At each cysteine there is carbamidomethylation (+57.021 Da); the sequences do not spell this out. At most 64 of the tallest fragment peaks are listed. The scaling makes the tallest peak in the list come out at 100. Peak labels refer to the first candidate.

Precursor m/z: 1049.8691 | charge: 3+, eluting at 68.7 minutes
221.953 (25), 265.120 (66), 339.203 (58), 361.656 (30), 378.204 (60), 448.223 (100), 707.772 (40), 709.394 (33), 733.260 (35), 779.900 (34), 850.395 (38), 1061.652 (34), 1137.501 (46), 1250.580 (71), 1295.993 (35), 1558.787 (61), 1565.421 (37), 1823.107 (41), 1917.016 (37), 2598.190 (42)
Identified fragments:
m/z 265.120: b2+
m/z 339.203: int PLQ
m/z 378.204: b3+
m/z 448.223: y4+
m/z 709.394: int PLQEQL
m/z 779.900: y14++
m/z 850.395: y8+
m/z 1137.501: b9+
m/z 1250.580: b10+
m/z 1558.787: y14+
Peptide: TYIICENDQLLLLPLQEQLVDSTPGM(+15.99)K 90%
Modifications: oxidation on M26 | Theoretical neutral mass: 3146.5879 Da | Mass error: -0.8 ppm | Share of listed intensity explained: 61% | Cleavages seen: 7 of 26

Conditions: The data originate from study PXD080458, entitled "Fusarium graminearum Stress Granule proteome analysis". Species: Fusarium graminearum. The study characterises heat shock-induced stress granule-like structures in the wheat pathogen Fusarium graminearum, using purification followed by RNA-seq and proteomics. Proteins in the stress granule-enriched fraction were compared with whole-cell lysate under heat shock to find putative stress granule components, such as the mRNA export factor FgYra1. Recorded for this sample: extract: stress granule-enriched fraction. enzyme=trypsin. Instrument for these spectra: Q Exactive.